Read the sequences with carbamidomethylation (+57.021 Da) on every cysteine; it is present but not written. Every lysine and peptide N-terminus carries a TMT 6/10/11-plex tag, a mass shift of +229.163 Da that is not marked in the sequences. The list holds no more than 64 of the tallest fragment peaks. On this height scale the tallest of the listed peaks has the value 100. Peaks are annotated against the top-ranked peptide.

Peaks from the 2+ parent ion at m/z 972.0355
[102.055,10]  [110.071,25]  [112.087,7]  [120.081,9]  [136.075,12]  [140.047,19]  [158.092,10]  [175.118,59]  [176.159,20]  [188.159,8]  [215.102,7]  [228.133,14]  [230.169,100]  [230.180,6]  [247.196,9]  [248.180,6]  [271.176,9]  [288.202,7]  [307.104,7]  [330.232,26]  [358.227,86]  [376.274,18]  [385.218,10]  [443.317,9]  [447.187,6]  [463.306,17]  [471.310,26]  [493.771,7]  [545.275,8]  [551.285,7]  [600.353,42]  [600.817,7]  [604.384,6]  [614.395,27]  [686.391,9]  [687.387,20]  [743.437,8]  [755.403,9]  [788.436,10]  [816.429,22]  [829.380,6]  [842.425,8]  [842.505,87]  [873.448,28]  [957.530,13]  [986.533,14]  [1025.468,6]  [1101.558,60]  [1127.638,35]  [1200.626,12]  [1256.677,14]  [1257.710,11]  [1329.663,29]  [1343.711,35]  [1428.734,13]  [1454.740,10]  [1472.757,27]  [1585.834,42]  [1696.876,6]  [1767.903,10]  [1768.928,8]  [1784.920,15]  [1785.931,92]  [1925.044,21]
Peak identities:
ion	m/z
y1 +R	175.118
y2 +L	288.202
y5 +VLN	614.395
y6 +E	743.437
y7 +V	842.505
y8 +D	957.530
y10 +GI	1127.638
y11 +E	1256.677
y12 +S	1343.711
y13 +E	1472.757
y14 +L	1585.834
b1 +Q	358.227
b2 +L	471.310
b3 +E	600.353
b4 +S	687.387
b5 +E	816.429
b6 +G	873.448
b7 +I	986.533
b8 +D	1101.558
b9 +V	1200.626
b10 +E	1329.663
b11 +V	1428.734
y1-NH3	158.092
y2-NH3	271.176
y3-NH3	385.218
y13-H2O	1454.740
a1	330.232
a2	443.317
a5	788.436
int(DV)	215.102
int(LN)	228.133
immonium E	102.055
immonium R-NH3	112.087
cleaved tag	230.169
Rank 1: QLESEGIDVEVLNLR
Probability: 0.99
Could also be: none found
Elemental formula: C81[13C]4H144N21[15N]O29
Calculated monoisotopic mass: 1942.0574 Da
Error: -0.5 ppm
Intensity explained: 70%
Backbone bonds with an ion: 13 of 14
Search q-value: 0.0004
Source protein: Pyruvate dehydrogenase E1 component subunit beta (NEMVEDRAFT_v1g236978, A7S6S9)
Observed mass: 1942.056 Da
Order not fixed by the main ion series: L12-N13

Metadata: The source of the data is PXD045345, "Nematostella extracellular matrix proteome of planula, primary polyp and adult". The sample is from Nematostella vectensis. Sample details: material: decellularized mesoglea (extracellular matrix). The digest was prepared with trypsin. Instrument = Q Exactive.